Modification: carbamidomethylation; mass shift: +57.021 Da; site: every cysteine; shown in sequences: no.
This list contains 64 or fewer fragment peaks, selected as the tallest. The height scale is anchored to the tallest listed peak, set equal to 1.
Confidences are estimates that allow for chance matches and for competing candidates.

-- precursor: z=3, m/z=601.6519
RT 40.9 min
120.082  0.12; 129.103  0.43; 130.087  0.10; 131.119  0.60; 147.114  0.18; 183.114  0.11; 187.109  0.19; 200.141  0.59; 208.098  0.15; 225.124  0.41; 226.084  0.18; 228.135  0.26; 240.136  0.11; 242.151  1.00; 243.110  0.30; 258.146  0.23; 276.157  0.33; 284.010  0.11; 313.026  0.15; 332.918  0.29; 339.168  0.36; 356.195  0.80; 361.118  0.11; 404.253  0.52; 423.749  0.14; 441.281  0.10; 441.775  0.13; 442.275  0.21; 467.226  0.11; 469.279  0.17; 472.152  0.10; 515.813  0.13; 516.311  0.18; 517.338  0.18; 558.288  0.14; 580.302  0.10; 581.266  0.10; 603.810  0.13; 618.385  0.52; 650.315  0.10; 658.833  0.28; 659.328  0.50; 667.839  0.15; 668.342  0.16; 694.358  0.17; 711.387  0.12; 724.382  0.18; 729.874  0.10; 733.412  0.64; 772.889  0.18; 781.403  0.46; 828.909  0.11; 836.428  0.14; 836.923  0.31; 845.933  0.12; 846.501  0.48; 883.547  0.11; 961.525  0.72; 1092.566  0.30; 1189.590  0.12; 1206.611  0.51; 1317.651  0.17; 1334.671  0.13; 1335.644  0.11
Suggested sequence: IQNLQNMDLDTIKEK, probability 0.99
Chemical formula: C76H131N21O27S
Theoretical neutral mass: 1801.9244 Da
Cleavages seen: 13 of 14
Protein: Complexin-4 (CPLX4, Q7Z7G2)
Protein's organism: Homo sapiens
Identified fragments: 147.114 is y1, 276.157 is y2, 404.253 is y3, 517.338 is y4, 618.385 is y5, 733.412 is y6, 846.501 is y7, 423.749 is y7++, 961.525 is y8, 1092.566 is y9, 1206.611 is y10, 603.810 is y10++, 1334.671 is y11, 667.839 is y11++, 724.382 is y12++, 781.403 is y13++, 242.151 is b2, 356.195 is b3, 469.279 is b4, 711.387 is b6, 129.103 is y1-H2O, 130.087 is y1-NH3, 258.146 is y2-H2O, 1189.590 is y10-NH3, 1317.651 is y11-NH3, 658.833 is y11-H2O++, 659.328 is y11-NH3++, 772.889 is y13-NH3++, 836.428 is y14-H2O++, 836.923 is y14-NH3++, 225.124 is b2-NH3, 339.168 is b3-NH3, 694.358 is b6-NH3, 200.141 is int NL-CO, 228.135 is int NL, 243.110 is int QN, 361.118 is int NMD, 668.342 is y11++ M+1

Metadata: The biological material was derived from Homo sapiens. Dissociation method: HCD.